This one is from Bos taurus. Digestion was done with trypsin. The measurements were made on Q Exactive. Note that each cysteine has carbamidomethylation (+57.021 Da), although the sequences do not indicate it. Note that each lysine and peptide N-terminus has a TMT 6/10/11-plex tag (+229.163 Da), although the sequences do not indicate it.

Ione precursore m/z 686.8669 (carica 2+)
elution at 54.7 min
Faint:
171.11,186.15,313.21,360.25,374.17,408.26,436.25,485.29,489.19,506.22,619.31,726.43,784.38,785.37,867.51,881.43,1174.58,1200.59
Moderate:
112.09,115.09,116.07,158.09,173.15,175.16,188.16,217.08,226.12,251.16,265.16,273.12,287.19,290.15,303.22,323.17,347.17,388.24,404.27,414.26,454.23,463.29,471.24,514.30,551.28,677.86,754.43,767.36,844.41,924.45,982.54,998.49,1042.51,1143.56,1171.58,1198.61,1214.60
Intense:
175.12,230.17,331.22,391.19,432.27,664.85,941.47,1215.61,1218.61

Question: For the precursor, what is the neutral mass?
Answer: Take the m/z, subtract 1.00728, multiply what remains by 2, and you get 1371.719 Da.

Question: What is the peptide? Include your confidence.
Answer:
1. TTPPQLDTDR 99%

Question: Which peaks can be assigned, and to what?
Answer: 112.09 is imm(R-NH3); 158.09 is y1-NH3; 175.12 is y1; 217.08 is int DT; 226.12 is int PQ; 230.17 is tag ion; 273.12 is y2-NH3; 290.15 is y2; 303.22 is a1; 323.17 is int PPQ; 331.22 is b1; 374.17 is y3-NH3; 391.19 is y3; 404.27 is a2; 414.26 is b2-H2O; 432.27 is b2; 436.25 is int PPQL; 454.23 is int PQLD; 471.24 is y8^2+; 489.19 is y4-NH3; 506.22 is y4; 551.28 is int PPQLD; 619.31 is y5; 677.86 is precursor-H2O^2+; 726.43 is a5; 754.43 is b5; 844.41 is y7; 867.51 is b6; 924.45 is y8-NH3; 941.47 is y8; 982.54 is b7; 1042.51 is y9; 1198.61 is b9

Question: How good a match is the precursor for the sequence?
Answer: The m/z should be 686.8671 in theory, so the error is -0.3 ppm.

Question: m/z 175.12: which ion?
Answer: The annotation at m/z 175.12 is y1, which stands for the last residue (R), charge 1+.